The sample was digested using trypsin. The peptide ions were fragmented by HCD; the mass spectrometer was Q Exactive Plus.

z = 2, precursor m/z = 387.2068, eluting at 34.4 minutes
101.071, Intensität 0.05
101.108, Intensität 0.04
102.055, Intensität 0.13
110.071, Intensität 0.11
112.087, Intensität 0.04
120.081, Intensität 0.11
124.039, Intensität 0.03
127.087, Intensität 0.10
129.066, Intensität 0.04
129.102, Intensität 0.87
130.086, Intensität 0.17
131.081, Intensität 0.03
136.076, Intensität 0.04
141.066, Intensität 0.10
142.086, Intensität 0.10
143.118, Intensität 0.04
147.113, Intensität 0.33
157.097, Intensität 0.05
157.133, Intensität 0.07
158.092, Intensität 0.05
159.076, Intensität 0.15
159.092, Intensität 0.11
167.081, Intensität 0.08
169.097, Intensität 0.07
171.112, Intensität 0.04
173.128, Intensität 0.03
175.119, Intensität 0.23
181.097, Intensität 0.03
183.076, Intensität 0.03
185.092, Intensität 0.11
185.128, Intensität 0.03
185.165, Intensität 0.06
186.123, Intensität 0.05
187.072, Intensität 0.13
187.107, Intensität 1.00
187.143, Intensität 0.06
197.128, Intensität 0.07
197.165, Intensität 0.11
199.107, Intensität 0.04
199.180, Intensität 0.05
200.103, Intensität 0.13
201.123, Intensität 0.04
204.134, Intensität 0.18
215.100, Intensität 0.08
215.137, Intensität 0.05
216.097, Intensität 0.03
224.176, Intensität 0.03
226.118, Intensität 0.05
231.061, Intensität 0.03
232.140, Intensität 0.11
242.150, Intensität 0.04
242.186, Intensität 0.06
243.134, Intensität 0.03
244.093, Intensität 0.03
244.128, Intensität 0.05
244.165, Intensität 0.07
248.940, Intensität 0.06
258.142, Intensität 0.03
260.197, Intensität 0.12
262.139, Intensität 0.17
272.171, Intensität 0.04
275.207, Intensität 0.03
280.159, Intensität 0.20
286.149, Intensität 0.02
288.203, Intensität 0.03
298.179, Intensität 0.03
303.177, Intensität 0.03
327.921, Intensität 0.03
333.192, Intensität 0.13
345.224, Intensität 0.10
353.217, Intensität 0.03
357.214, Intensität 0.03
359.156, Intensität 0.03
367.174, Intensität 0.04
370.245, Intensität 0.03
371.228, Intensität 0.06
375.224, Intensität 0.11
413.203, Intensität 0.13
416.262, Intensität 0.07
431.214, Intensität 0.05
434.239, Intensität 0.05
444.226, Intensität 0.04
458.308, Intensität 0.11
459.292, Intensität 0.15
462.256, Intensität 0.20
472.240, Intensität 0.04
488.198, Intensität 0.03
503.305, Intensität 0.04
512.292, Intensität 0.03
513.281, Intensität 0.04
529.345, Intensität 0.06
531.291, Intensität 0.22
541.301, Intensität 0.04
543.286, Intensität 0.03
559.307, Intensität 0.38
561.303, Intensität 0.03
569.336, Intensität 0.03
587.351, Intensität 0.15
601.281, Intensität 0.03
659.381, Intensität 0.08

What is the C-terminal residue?
Lysine (K)

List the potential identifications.
1) DVPSLDK (prob. 95%)

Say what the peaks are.
187.107 [a2], 129.102 [y1-H2O], 559.307 [y5], 147.113 [y1], 462.256 [y4], 280.159 [y5++], 262.139 [y2], 130.086 [y1-NH3], 413.203 [int(PSLD)], 375.224 [y3], 215.100 [b2], 244.128 [y2-H2O], 541.301 [y5-H2O], 101.108 [imm(K)], 357.214 [y3-H2O]

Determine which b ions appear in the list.
b2.

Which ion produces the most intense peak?
The peak at m/z 187.107 is a2: the first 2 residues (DV), charge 1+, minus CO.

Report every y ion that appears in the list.
y1, y2, y3, y4 and y5.